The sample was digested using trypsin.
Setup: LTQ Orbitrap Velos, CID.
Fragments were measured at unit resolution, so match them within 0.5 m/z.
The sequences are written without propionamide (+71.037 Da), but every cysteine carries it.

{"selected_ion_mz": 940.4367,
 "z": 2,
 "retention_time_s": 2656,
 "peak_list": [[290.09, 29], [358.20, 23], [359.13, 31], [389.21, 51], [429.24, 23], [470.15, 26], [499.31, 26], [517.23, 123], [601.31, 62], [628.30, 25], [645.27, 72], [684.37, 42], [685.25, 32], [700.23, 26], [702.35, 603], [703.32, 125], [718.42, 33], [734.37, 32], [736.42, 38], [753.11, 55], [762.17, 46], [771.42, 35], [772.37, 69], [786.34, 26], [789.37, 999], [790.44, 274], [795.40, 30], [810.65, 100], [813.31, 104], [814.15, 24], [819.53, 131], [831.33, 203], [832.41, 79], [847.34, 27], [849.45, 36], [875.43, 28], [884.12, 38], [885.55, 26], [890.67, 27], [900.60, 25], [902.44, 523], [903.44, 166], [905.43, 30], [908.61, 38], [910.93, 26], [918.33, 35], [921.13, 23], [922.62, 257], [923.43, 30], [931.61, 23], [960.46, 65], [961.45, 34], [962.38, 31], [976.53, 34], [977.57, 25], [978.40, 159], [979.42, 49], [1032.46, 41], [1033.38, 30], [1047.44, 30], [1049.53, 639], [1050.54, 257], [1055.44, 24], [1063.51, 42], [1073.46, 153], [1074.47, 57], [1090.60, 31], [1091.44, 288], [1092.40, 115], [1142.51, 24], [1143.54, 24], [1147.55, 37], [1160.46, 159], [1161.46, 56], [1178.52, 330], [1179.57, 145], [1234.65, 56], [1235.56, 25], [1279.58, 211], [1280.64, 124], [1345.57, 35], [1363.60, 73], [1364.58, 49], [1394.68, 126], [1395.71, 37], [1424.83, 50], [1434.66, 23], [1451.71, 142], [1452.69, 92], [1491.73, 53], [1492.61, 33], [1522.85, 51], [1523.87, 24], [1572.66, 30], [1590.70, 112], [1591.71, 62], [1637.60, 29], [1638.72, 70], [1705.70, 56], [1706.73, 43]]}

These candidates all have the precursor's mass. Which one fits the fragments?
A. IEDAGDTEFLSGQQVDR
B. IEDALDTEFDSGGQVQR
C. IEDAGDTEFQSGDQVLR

Candidate A, IEDAGDTEFLSGQQVDR. Number of matched b and y ions: 28 for A, 9 for B and 18 for C.

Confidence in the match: 99%
Assignments: 789.37: y(7)+, 1049.53: y(9)+, 702.35: y(6)+, 902.44: y(8)+, 1178.52: y(10)+ or b(11)+, 1091.44: b(10)+, 790.44: y(7)+ iso1, 1050.54: y(9)+ iso1, 1279.58: y(11)+, 831.33: b(8)+, 903.44: y(8)+ iso1, 1160.46: b(11)-H2O+, 978.40: b(9)+, 1073.46: b(10)-H2O+, 1451.71: y(13)+, 819.53: y(15)++, 1394.68: y(12)+, 703.32: y(6)+ iso1, 1280.64: y(11)+ iso1, 517.23: y(4)+, 1092.40: b(10)+ iso1, 1590.70: b(15)+, 813.31: b(8)-H2O+, 810.65: y(15)-H2O++, 1452.69: y(13)+ iso1, 832.41: b(8)+ iso1, 1363.60: b(13)+, 645.27: y(5)+, 772.37: y(7)-NH3+, 960.46: b(9)-H2O+, 1591.71: b(15)+ iso1, 601.31: b(6)+, 1074.47: b(10)-H2O+ iso1, 1705.70: b(16)+, 1161.46: b(11)-H2O+ iso1, 1491.73: b(14)+, 1522.85: y(14)+, 389.21: y(3)+, 979.42: b(9)+ iso1, 1364.58: b(13)+ iso1, 1706.73: b(16)+ iso1, 1063.51: a(10)+, 1032.46: y(9)-NH3+, 1395.71: y(12)+ iso1, 1345.57: b(13)-H2O+, 771.42: y(7)-H2O+, 961.45: b(9)-H2O+ iso1, 1492.61: b(14)+ iso1, 1572.66: b(15)-H2O+, 1033.38: y(9)-NH3+ iso1, 290.09: y(2)+, 499.31: y(4)-H2O+, 1235.56: b(12)+, 628.30: y(5)-NH3+, 1523.87: y(14)+ iso1, 814.15: b(8)-H2O+ iso1, 358.20: b(3)+, 429.24: b(4)+, 1434.66: y(13)-NH3+